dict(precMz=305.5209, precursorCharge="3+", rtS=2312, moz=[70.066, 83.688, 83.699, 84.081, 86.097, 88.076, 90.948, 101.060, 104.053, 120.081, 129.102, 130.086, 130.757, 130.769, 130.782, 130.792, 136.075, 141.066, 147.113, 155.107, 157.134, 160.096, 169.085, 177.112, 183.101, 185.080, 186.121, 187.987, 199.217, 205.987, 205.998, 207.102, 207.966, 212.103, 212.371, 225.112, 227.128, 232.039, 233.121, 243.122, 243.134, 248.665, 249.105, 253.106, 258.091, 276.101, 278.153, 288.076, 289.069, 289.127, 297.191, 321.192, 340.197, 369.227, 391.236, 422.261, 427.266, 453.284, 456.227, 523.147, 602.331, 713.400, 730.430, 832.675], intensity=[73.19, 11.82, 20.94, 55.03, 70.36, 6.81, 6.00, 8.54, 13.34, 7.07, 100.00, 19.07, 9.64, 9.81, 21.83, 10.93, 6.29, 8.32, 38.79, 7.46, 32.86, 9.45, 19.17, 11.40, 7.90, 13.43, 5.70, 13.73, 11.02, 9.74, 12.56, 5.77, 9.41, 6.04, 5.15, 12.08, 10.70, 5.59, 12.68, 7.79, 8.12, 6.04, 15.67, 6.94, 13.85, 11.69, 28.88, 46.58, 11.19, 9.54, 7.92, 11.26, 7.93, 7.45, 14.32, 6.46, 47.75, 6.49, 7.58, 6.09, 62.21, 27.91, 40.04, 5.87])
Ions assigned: 129.102 y(1)-H2O, 70.066 imm(P), 86.097 imm(L/I), 602.331 y(6), 84.081 imm(K-NH3), 427.266 b(5), 730.430 y(7), 147.113 y(1), 157.134 a(2), 278.153 y(2), 713.400 y(7)-NH3, 130.086 y(1)-NH3, 391.236 y(3), 104.053 imm(M), 177.112 b(4)-NH3++, 340.197 int(KGGP), 422.261 y(8)++, 212.103 int(GGP)
Best match: ALKGGPLMK (0.99)
Mods: none; Chemical formula: C41H75N11O10S; Calculated mass: 913.5419 Da; Precursor mass error: -1.1 ppm; Explained intensity: 57%; Bonds covered: 7 of 8; Protein match: A-kinase anchor protein 13 (AKAP13, Q12802); Position in protein: 2414-2422; Species: Homo sapiens

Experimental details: Material from Homo sapiens was analysed. The workflow contained no protease digestion step. Data were collected on orbitrap.